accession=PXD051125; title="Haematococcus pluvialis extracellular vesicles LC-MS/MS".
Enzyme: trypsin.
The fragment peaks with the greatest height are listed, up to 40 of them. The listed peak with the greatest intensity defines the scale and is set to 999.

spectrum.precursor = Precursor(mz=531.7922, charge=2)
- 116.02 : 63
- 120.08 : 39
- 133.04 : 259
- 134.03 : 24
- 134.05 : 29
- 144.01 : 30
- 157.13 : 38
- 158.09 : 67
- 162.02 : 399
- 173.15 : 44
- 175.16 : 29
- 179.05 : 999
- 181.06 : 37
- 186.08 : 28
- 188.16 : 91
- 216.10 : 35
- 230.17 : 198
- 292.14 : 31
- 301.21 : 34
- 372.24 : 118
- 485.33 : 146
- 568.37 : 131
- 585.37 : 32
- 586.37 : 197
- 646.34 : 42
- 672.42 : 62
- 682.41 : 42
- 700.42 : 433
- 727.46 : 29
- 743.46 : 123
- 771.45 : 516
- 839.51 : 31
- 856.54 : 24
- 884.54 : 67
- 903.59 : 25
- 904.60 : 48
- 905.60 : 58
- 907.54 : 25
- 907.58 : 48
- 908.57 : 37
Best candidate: [+229.1629]-AALTNAIC[+57.0215] (0.99)
Modifications: a TMT 6/10/11-plex tag on the N-terminus and carbamidomethylation on C8
Chemical formula: C42[13C]4H80N11[15N]O14S
Bonds covered: 7 of 7
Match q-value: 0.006
Precursor neutral mass: 1061.570 Da
Termini: one end was not made by the enzyme
Order taken from the database: none
Identified fragments:
  133.04 C(cam) immonium
  179.05 y1
  216.10 internal-TN
  230.17 tag ion
  301.21 b1
  372.24 b2
  485.33 b3
  568.37 b4-H2O
  586.37 b4
  672.42 a5
  682.41 b5-H2O
  700.42 b5
  743.46 a6
  771.45 b6
  856.54 a7
  884.54 b7